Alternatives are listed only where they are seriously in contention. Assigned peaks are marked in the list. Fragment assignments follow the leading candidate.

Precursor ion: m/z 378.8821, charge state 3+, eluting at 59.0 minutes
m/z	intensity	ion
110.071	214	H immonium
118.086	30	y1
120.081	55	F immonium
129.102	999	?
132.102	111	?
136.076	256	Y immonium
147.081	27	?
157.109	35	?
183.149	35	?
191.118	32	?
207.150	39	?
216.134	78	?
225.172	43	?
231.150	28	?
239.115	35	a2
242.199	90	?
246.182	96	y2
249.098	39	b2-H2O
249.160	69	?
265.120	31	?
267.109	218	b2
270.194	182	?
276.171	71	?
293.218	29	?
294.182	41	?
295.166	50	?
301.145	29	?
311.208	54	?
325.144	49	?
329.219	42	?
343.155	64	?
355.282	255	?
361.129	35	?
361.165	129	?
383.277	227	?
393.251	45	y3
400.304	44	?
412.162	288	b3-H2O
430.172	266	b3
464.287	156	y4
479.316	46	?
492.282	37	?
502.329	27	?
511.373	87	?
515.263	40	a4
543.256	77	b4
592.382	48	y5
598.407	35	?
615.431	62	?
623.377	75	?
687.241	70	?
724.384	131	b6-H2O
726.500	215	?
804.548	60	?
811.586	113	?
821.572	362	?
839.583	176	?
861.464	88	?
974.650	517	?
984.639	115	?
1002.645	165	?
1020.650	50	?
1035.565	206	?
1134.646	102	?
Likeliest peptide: HEYLKAFKV - 0.99
Molecular formula: C55H83N13O13
Share of listed intensity explained: 27%
Cleavages seen: 7 of 8
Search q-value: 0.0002
Neutral mass: 1133.624 Da
Stretches of unproven order: H1-E2
Further peaks fit a co-eluting peptide: RLLKSKLYL (3+), giving y1 132.102, b2 270.194, y2 295.166, b3 383.277, b4 511.373, b5 598.407, y5 623.377, b6 726.500, b7 839.583, b8 1002.645

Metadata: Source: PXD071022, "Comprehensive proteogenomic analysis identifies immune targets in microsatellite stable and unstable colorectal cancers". Sample origin: Homo sapiens. The sample: material: primary tumor tissue (large intestine); clinical group: mucinous adenocarcinoma; extract: HLA class I peptides (W6/32 immunoprecipitation). No protease was added before measurement. Analysis was carried out on Orbitrap Ascend.